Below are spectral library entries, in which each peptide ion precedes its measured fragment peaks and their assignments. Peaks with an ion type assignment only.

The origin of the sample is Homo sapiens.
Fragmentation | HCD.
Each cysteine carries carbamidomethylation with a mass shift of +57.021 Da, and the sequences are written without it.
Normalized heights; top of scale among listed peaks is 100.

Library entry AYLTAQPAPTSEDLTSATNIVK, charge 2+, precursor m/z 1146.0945
[
173.0922;3.7 int(TA)
197.1289;2.1 int(LT-H2O)
200.1027;4.1 int(AQ)
207.1128;5.1 a(2)
215.1390;5.3 int(LT)
235.1078;14.3 b(2)
246.1808;2.2 y(2)
297.1552;2.1 int(AQP)
301.1504;6.0 int(TAQ)
348.1915;9.1 b(3)
414.2343;2.9 int(LTAQ)
431.2296;8.4 b(4)-H2O
449.2401;9.5 b(4)
492.2818;2.8 a(5)
502.2672;13.1 b(5)-H2O
520.2780;9.2 b(5)
574.3559;2.3 y(5)
620.3381;2.1 a(6)
630.3271;6.9 b(6)-H2O
645.3928;2.3 y(6)
648.3356;7.5 b(6)
732.4246;4.7 y(7)
738.3845;9.0 y(14)++
816.4254;3.8 b(8)
822.4281;8.3 y(16)++
833.4786;4.4 y(8)
877.4520;7.4 y(17)-H2O++
886.4518;2.2 y(17)++
946.5532;6.0 y(9)
1061.5898;5.1 y(10)
1190.6337;3.3 y(11)
1230.5940;2.2 b(12)
1277.6682;5.0 y(12)
1378.7195;4.2 y(13)
1457.7543;2.2 y(14)-H2O
1475.7626;36.5 y(14)
1546.8054;6.8 y(15)
1625.8423;5.9 y(16)-H2O
1626.8190;3.8 y(16)-NH3
1643.8513;100.0 y(16)
1753.8953;2.8 y(17)-H2O
1754.8842;9.8 y(17)-NH3
1771.8854;3.2 y(17)
1842.9442;4.3 y(18)
]
Conf.: high

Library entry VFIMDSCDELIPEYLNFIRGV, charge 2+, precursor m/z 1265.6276
[
120.0806;8.0 imm. F
219.1489;13.7 a(2)
247.1438;36.1 b(2)
360.1583;7.9 int(IMD)
360.2274;16.7 b(3)
405.1074;4.2 int(CDE)
492.1383;5.9 int(SCDE)
604.3304;15.8 y(10)++
660.8729;6.8 y(11)++
688.3876;6.8 y(6)-NH3
693.3294;4.3 b(6)
717.4173;13.4 y(12)++
772.9385;8.0 y(13)-H2O++
781.9370;66.9 y(13)++
801.4669;4.0 y(7)-NH3
830.4437;4.4 y(14)-H2O++
839.4492;5.2 y(14)++
919.4627;5.9 y(15)++
953.9734;4.2 y(16)-H2O++
954.4697;6.8 y(16)-NH3++
962.9810;100.0 y(16)++
964.5367;5.4 y(8)-NH3
968.3795;7.1 b(8)
981.5617;10.1 y(8)
1020.4978;9.3 y(17)++
1086.0143;9.1 y(18)++
1097.4237;12.6 b(9)
1142.5588;9.2 y(19)++
1190.6293;63.6 y(10)-NH3
1207.6573;34.7 y(10)
1210.5045;7.0 b(10)
1256.6188;17.3 precursor-H2O++
1303.7246;11.2 y(11)-NH3
1320.7356;4.9 y(11)
1323.5853;4.2 b(11)
1416.7988;6.6 y(12)-NH3
1433.8225;4.8 y(12)
1545.8423;4.5 y(13)-NH3
1562.8687;14.4 y(13)
1660.8376;5.3 y(14)-NH3
1820.8735;4.6 y(15)-NH3
1907.9116;5.5 y(16)-NH3
]
Conf.: fairly high

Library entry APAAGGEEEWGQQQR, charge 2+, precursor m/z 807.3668
[
141.1021;53.9 a(2)
143.0814;8.8 int(AA)
169.0970;73.5 b(2)
175.1188;15.6 y(1)
186.0878;5.1 int(GQ)
187.0715;7.2 int(GE)
212.1400;6.2 a(3)
222.1234;12.1 b(3)-H2O
240.1340;79.7 b(3)
244.0926;8.2 int(GGE)
257.1247;5.3 int(QQ)
259.0925;5.2 int(EE)
283.1763;17.5 a(4)
297.1558;15.5 int(PAAG)
303.1770;9.3 y(2)
311.1709;22.1 b(4)
315.1299;15.7 int(AGGE)
368.1917;8.7 b(5)
431.2344;10.9 y(3)
483.2207;5.3 int(PAAGGE)
554.2577;5.5 b(7)
559.2945;7.4 y(4)
616.3154;43.1 y(5)
771.8486;27.1 y(14)++
785.3685;5.0 y(6)-NH3
802.3947;43.6 y(6)
931.4365;27.8 y(7)
1042.4673;4.9 y(8)-H2O
1060.4807;34.6 y(8)
1189.5182;14.7 y(9)
1246.5419;31.7 y(10)
1285.5494;5.5 y(11)-H2O
1303.5637;100.0 y(11)
1357.5814;6.6 y(12)-NH3
1374.6021;75.7 y(12)
1445.6372;64.2 y(13)
]
Conf.: high

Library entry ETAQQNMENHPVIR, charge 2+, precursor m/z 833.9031
[
101.0715;10.7 imm. Q
110.0717;13.9 imm. H
175.1191;44.1 y(1)
200.1035;14.6 int(AQ)
213.0873;14.8 b(2)-H2O
231.0963;8.9 b(2)
257.1229;6.0 int(QQ)
284.1237;11.2 b(3)-H2O
288.2030;19.4 y(2)
301.1501;10.8 int(TAQ)
302.1333;4.9 b(3)
387.2691;7.8 y(3)
412.1811;9.3 b(4)-H2O
430.1913;7.0 b(4)
484.3243;100.0 y(4)
610.2950;5.8 y(10)-H2O++
610.7944;6.5 y(10)-NH3++
621.3826;21.7 y(5)
674.3306;5.5 y(11)-H2O++
674.8250;14.4 y(11)-NH3++
675.3288;14.8 y(11)-NH3++ M+1
683.3344;8.5 y(11)++
718.8586;12.3 y(12)++
735.4257;21.8 y(6)
785.3234;6.4 b(7)-H2O
824.8975;22.3 precursor-H2O++
825.3969;32.1 precursor-NH3++
864.4673;26.4 y(7)
995.5094;21.4 y(8)
1092.5183;7.7 y(9)-NH3
1109.5532;39.6 y(9)
1183.4663;7.8 b(10)
1220.5890;9.4 y(10)-NH3
1237.6154;26.6 y(10)
1365.6722;8.9 y(11)
]
Conf.: high